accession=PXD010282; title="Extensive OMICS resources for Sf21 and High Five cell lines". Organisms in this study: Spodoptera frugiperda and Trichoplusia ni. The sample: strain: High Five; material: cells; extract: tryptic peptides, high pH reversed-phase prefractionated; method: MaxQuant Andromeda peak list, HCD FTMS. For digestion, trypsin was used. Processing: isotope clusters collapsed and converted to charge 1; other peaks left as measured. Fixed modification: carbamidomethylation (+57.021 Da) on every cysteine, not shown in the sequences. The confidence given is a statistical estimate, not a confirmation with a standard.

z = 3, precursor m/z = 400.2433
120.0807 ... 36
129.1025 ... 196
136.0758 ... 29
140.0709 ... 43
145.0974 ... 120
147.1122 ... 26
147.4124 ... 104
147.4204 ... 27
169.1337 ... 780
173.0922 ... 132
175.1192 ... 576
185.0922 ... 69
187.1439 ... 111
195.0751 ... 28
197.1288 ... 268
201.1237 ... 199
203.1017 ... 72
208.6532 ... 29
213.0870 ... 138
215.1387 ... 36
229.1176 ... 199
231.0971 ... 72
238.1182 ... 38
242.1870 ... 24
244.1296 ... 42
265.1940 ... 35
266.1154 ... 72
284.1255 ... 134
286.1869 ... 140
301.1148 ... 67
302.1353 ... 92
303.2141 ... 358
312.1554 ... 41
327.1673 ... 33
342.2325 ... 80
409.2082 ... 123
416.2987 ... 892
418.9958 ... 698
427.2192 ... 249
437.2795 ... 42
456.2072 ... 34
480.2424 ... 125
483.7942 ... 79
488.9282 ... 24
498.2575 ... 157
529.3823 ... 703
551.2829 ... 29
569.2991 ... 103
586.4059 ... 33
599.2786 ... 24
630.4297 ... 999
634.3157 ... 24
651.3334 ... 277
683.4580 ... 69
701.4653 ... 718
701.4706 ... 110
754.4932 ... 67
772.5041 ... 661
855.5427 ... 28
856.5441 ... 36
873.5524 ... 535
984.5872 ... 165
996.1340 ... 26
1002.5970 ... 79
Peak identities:
- 175.1192: y1 +R
- 303.2141: y2 +K
- 416.2987: y3 +L
- 208.6532: y3++
- 529.3823: y4 +L
- 265.1940: y4++
- 630.4297: y5 +T
- 701.4653: y6 +A
- 772.5041: y7 +A
- 873.5524: y8 +T
- 437.2795: y8++
- 1002.5970: y9 +E
- 197.1288: b2 +PV
- 427.2192: b4 +ET
- 498.2575: b5 +A
- 569.2991: b6 +A
- 286.1869: y2-NH3
- 683.4580: y6-H2O
- 342.2325: y6-H2O++
- 754.4932: y7-H2O
- 855.5427: y8-H2O
- 984.5872: y9-H2O
- 409.2082: b4-H2O
- 480.2424: b5-H2O
- 551.2829: b6-H2O
- 169.1337: a2
- 145.0974: int TA-CO
- 173.0922: int TA
- 187.1439: int TL-CO
- 201.1237: int VE-CO
- 203.1017: int ET-CO
- 213.0870: int ET-H2O
- 215.1387: int TL
- 229.1176: int VE
- 231.0971: int ET
- 242.1870: int LK
- 244.1296: int TAA
- 284.1255: int ETA-H2O
- 302.1353: int ETA
Candidates, best first:
- PVETAATLLKR [secure, 99%]
PTMs: none | Formula: C53H95N15O16 | Monoisotopic mass: 1197.7081 Da | Backbone bonds with an ion: 9 of 10 | Measured neutral mass: 1197.708 Da | Termini: one end was not made by the enzyme